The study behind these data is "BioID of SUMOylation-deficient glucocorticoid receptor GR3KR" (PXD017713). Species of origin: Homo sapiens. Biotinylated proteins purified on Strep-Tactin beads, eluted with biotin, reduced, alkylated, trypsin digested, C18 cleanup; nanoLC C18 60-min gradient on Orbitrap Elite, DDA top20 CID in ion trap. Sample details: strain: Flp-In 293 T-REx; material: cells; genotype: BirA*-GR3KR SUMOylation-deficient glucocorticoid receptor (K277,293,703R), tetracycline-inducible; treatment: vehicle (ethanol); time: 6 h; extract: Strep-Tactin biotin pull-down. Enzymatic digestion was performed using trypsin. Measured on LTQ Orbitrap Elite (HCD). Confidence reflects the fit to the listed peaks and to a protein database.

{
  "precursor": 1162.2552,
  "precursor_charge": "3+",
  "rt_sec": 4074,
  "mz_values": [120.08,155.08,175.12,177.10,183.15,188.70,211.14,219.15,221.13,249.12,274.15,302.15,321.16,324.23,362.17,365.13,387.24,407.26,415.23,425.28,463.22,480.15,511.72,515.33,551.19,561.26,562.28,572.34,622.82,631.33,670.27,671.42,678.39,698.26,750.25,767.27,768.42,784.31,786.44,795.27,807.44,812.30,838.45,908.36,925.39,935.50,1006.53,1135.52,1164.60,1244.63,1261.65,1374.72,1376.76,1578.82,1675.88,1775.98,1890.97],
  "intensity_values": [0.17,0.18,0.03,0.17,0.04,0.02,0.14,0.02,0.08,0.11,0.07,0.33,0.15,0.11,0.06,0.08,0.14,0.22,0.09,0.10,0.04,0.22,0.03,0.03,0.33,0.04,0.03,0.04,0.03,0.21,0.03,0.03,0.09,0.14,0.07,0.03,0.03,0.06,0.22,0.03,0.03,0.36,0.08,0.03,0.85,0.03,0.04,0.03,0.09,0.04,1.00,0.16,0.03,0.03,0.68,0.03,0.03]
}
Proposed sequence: (+57.02)-FC(+57.02)DAFNIPLITFVDVPGFLPGTAQEYGGIIR
Conf.: probable, 90%
Also possible: none close
Chemical formula: C163H242N38O45S
Monoisotopic mass: 3483.7537 Da
Precursor error: -2.8 ppm
Backbone bonds with an ion: 18 of 30
From protein: Propionyl-CoA carboxylase beta chain, mitochondrial (PCCB, P05166)
Measured neutral mass: 3483.744 Da
Order not fixed by the main ion series: F1-C2, P8-L9, I10-V15, G17-F18, G21-T22, G27-I30
Fragment assignments:
mz,ion
1261.65,y12+
925.39,b7+
1675.88,y16+
812.30,b6+
551.19,b4+
302.15,PGF internal
480.15,b3+
631.33,y12++
155.08,PG internal
120.08,immonium F
177.10,a1+
1374.72,y13+
698.26,b5+
211.14,IP internal
324.23,IPL internal
249.12,TF internal
425.28,PLIT internal
415.23,PGFL internal
1164.60,y11+
678.39,y6+
221.13,TF-CO internal
838.45,y16++
365.13,b2+
784.31,a6+
362.17,FVD internal
572.34,PLITF internal
1006.53,y9+
1244.63,y12-NH3+
463.22,TFVD internal
183.15,IP-CO internal
935.50,y8+
1578.82,y15+
622.82,y12-NH3++
807.44,y7+
670.27,a5+
175.12,y1+
515.33,y5+
908.36,b7-NH3+
1135.52,b9+
795.27,b6-NH3+